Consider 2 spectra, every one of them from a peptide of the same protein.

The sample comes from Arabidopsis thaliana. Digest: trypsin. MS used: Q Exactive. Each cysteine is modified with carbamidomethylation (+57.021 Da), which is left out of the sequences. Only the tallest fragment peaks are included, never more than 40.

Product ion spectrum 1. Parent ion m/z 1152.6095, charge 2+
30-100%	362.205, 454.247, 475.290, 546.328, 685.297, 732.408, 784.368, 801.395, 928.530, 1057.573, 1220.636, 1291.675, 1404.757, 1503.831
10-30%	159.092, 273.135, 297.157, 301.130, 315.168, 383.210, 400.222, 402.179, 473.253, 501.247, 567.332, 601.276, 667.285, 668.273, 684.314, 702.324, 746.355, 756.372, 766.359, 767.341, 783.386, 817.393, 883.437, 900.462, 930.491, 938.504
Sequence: VTNWSNVVIAYEPVWAIGTGK (high)
Peak identities: y4 = 362.205, y5 +I = 475.290, y6 +A = 546.328, y7 +W = 732.408, y9 +PV = 928.530, y10 +E = 1057.573, y11 +Y = 1220.636, y12 +A = 1291.675, y13 +I = 1404.757, y14 +V = 1503.831, b3 +VTN = 315.168, b4 +W = 501.247, b6 +SN = 702.324, b7 +V = 801.395, b8 +V = 900.462, b3-H2O = 297.157, b6-H2O = 684.314, b6-NH3 = 685.297, b7-H2O = 783.386, b7-NH3 = 784.368, b8-NH3 = 883.437, a4 = 473.253, NW-CO internal = 273.135, NW internal = 301.130, PVW internal = 383.210, SNVV internal = 400.222, TNW internal = 402.179, PVWA internal = 454.247, PVWAI internal = 567.332, imm W = 159.092

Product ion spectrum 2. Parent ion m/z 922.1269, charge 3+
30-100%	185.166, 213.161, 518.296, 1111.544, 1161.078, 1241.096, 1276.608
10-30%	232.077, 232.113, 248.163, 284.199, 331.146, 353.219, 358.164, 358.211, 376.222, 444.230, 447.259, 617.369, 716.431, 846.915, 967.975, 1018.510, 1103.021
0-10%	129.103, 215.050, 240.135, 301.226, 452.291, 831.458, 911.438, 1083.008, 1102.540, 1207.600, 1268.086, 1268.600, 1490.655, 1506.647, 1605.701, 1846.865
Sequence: VIACVGETLEEREAGSTMDVVAAQTK (high)
Peak identities: y2 +TK = 248.163, y3 +Q = 376.222, y4 +A = 447.259, y5 +A = 518.296, y6 +V = 617.369, y7 +V = 716.431, y8 +D = 831.458, y12 = 1207.600, y16++ = 846.915, y17++ +E = 911.438, y18++ +L = 967.975, y19++ +T = 1018.510, y20++ +E = 1083.008, y21++ +G = 1111.544, y22++ +V = 1161.078, y23++ +C = 1241.096, y24++ +A = 1276.608, b2 +VI = 213.161, b3 +A = 284.199, b4 +C = 444.230, y1-H2O = 129.103, y3-H2O = 358.211, y21-H2O++ = 1102.540, y21-NH3++ = 1103.021, y24-NH3++ = 1268.086, a2 = 185.166, AC internal = 232.077, ACV internal = 331.146

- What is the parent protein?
  Triosephosphate isomerase, cytosolic (CTIMC, P48491).

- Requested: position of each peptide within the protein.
  VIACVGETLEEREAGSTMDVVAAQTK (124-149), VTNWSNVVIAYEPVWAIGTGK (155-175).

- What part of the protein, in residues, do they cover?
  47 out of 254 residues (19%).